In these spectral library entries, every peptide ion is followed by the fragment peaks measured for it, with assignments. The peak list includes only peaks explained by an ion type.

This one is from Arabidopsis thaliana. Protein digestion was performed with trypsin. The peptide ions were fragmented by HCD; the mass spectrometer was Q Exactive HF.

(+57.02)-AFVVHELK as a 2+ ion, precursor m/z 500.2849
72.0814 17 imm. V
84.0450 12 imm. E-H2O
84.0814 17 imm. K-NH3
86.0970 20 imm. L/I
101.0715 100 a1
102.0557 4 imm. E
110.0717 25 imm. H
120.0812 66 imm. F
129.1025 17 y1-H2O
130.0865 12 y1-NH3
147.1129 16 y1
209.1406 3 internal VH-CO
219.1487 8 internal FV-CO
237.1347 12 internal VH
239.1151 5 internal HE-CO
247.1444 3 internal FV
248.1396 81 a2
249.0996 5 internal HE-H2O
260.1965 8 y2
267.1092 29 internal HE
276.1342 22 b2
336.2034 18 internal VVH
362.1831 9 internal HEL-H2O
366.1774 22 internal VHE
371.2296 10 y3-H2O
375.2047 6 b3
380.1914 5 internal HEL
389.2408 7 y3
465.2469 22 internal VVHE
479.2621 6 internal VHEL
483.2721 4 internal FVVH
508.2881 4 y4-H2O
526.2989 27 y4
611.3277 2 b5
625.3680 21 y5
724.4355 19 y6
871.5057 4 y7
Certainty: 85%

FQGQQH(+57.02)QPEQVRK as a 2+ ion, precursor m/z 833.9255
120.0812 44 imm. F
129.1024 7 y1-H2O
186.0882 8 internal QG
259.1089 8 b2-NH3
276.1347 28 b2
303.2138 9 y2
314.1466 6 internal QGQ
323.1450 13 internal QH(+57.02)
333.1568 10 b3
461.2133 6 b4
530.3412 13 y4
539.7880 5 y8^2
595.3034 8 y9-NH3^2
603.8167 6 y9^2
610.3303 6 internal PEQVR
696.3611 28 y11^2
739.4037 13 y6-NH3
755.3585 12 a6
756.4364 100 y6
760.8750 6 b12^2
761.3717 9 b12^2 13C
765.3458 6 b6-H2O
783.3552 23 b6
825.4127 19 precursor-NH3^2
866.4823 7 y7-H2O
867.4692 10 y7-NH3
883.4134 7 a7
884.4974 32 y7
894.3911 5 b7-NH3
911.4136 28 b7
1078.5719 41 y8
1189.6085 7 y9-NH3
1206.6356 16 y9
1265.5708 6 b10
1374.6866 7 y11-NH3
1391.7155 28 y11
Certainty: 90%